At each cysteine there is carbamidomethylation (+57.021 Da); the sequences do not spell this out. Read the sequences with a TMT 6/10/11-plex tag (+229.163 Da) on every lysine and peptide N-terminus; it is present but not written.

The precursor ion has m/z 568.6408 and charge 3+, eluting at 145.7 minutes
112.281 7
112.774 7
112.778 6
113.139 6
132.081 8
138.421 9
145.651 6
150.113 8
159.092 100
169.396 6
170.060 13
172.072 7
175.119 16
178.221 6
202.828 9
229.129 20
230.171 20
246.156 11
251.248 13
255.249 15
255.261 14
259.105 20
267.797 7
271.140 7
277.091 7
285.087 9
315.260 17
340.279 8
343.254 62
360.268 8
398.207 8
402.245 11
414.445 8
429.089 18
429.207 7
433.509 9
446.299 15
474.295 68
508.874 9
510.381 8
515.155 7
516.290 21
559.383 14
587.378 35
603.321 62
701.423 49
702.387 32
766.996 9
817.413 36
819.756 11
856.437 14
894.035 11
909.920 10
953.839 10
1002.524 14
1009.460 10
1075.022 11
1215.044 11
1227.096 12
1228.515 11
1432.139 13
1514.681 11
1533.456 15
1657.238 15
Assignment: LMLNWDVSNGVAR
Conf.: firm, 99%
Formula: C72[13C]4H123N20[15N]O21S
Theoretical neutral mass: 1702.9028 Da
Share of listed intensity explained: 60%
Backbone bonds with an ion: 11 of 12
Source protein: Urocanate hydratase (A0A3Q2CGQ3)
Position in protein: 620-632
Protein's organism: Cyprinodon variegatus
Residues the ladder does not order: G10-V11
Fragment assignments: 159.092 (W immonium); 474.295 (b2); 343.254 (b1); 603.321 (y6); 701.423 (b4); 817.413 (y8); 587.378 (b3); 702.387 (y7); 516.290 (y5); 229.129 (y2-NH3); 230.171 (cleaved tag); 259.105 (internal SNG); 315.260 (a1); 175.119 (y1); 446.299 (a2); 1002.524 (b6); 559.383 (a3); 246.156 (y2); 402.245 (y4); 172.072 (internal NG); 271.140 (internal NGV)

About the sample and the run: The sample was sourced from Cyprinodon variegatus. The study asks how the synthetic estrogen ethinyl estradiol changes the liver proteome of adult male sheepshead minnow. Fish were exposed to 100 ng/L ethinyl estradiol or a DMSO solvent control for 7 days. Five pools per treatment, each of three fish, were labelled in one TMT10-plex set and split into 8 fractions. Sample details: run type: fraction series; material: liver; sex: male; TMT mix: 5 ethinyl estradiol 100 ng/L pools and 5 solvent control (DMSO) pools; time: 7 days exposure. Protease: trypsin. Note that the instrument was LTQ Orbitrap Elite.